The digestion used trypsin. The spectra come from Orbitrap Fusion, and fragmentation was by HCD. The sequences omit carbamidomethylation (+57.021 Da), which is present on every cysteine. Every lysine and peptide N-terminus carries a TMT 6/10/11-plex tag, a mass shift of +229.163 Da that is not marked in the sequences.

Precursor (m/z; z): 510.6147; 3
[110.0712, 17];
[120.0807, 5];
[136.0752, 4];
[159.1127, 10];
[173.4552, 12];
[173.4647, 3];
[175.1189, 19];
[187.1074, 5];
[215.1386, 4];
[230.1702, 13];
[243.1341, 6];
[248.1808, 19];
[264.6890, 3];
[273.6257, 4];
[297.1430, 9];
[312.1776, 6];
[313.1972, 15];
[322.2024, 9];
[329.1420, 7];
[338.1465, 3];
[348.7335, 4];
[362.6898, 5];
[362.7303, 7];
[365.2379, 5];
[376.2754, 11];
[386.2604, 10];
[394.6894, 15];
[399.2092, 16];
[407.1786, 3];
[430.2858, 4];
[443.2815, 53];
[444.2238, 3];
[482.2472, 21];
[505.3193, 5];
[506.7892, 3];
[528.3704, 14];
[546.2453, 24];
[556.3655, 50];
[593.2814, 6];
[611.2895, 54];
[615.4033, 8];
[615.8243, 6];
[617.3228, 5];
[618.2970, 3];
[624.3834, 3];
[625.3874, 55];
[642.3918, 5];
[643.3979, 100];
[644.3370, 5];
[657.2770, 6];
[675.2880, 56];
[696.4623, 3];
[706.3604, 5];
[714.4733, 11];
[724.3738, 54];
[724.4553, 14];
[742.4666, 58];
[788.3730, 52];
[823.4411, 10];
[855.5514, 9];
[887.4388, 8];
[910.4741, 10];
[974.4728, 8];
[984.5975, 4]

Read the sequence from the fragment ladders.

The neutral mass calculated from the precursor m/z 510.6147 and charge 3+ is 1528.822 Da.

We read the y series from the C-terminus, starting from water plus a proton (19.018):
y1 175.1189: +156.1011 = R
y2 312.1776: +137.0587 = H
y3 399.2092: +87.0316 = S
y4 546.2453: +147.0361 = M(+15.99)
y5 675.2880: +129.0427 = E
y6 788.3730: +113.0850 = L/I
y7 887.4388: +99.0658 = V
y8 974.4728: +87.0340 = S
Last y -> MH+ (whole peptide): 555.36 = a gap of unknown composition

b fragments, read from the N-terminus, starting with one proton (1.007):
b? 386.2604: +385.2531 = a gap that could be R, or G + V, after taking off the terminal +229.16
b? 443.2815: +57.0211 = G
b? 556.3655: +113.0840 = L/I
b? 643.3979: +87.0324 = S
b? 742.4666: +99.0687 = V
b? 855.5514: +113.0848 = L/I
b? 984.5975: +129.0461 = E

So far the sequence reads [gap 385.2531]GLSVLEM(ox)SHR, with masses in place of the unread parts. Each L may be isoleucine.

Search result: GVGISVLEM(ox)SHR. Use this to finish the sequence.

385.2531: (tmt)-GV, 385.253 by calculation
Calculated mass 1528.823 Da; observed 1528.822 Da.

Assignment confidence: almost certain
Fragment assignments: 110.0712: imm. H; 159.1127: int. SV-CO; 175.1189: y1; 187.1074: int. SV; 215.1386: int. LE-CO; 230.1702: whole tag; 243.1341: int. LE; 273.6257: y4(2+); 312.1776: y2; 329.1420: y5-H2O(2+); 338.1465: y5(2+); 362.6898: y6-CH4SO(2+); 386.2604: b2; 394.6894: y6(2+); 399.2092: y3; 443.2815: b3; 444.2238: y7(2+); 482.2472: y4-CH4SO; 528.3704: a4; 546.2453: y4; 556.3655: b4; 611.2895: y5-CH4SO; 615.4033: a5; 625.3874: b5-H2O; 643.3979: b5; 657.2770: y5-H2O; 675.2880: y5; 714.4733: a6; 724.3738: y6-CH4SO; 724.4553: b6-H2O; 742.4666: b6; 788.3730: y6; 823.4411: y7-CH4SO; 855.5514: b7; 887.4388: y7; 910.4741: y8-CH4SO; 974.4728: y8; 984.5975: b8